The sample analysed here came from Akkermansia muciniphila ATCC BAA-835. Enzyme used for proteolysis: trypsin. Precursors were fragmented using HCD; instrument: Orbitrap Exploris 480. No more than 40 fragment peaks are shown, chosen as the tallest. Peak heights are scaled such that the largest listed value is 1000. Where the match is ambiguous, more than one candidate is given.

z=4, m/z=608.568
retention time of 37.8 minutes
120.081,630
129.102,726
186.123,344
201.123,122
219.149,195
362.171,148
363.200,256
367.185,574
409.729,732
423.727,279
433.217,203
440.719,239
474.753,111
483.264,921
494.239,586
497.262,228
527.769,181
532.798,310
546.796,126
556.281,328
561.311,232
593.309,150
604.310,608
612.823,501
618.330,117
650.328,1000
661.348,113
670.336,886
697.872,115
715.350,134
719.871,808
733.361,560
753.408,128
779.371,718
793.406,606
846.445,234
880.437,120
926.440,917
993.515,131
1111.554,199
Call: RFEKGDIFVDLGKFEGVMTSR - confident
Modified residues: none | Theoretical neutral mass: 2430.2366 Da | Explained intensity: 76% | Bonds covered: 16 of 20 | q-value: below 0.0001 | Measured neutral mass: 2430.243 Da | Residues whose order the peaks leave open: R1-E3, T19-R21
Explained peaks: immonium F 120.081, int(KG) 186.123, int(FVD) 362.171, y3 363.200, b6^2 367.185, b7^2 423.727, b3 433.217, y4 494.239, b8^2 497.262, y9^2 527.769, b9^2 546.796, y10^2 556.281, b4 561.311, y5 593.309, b10^2 604.310, y11^2 612.823, b5 618.330, y6 650.328, y12^2 670.336, b6-H2O 715.350, y13^2 719.871, b6 733.361, b13^2 753.408, y7 779.371, y14^2 793.406, b7 846.445, y8 926.440, b8 993.515, y10 1111.554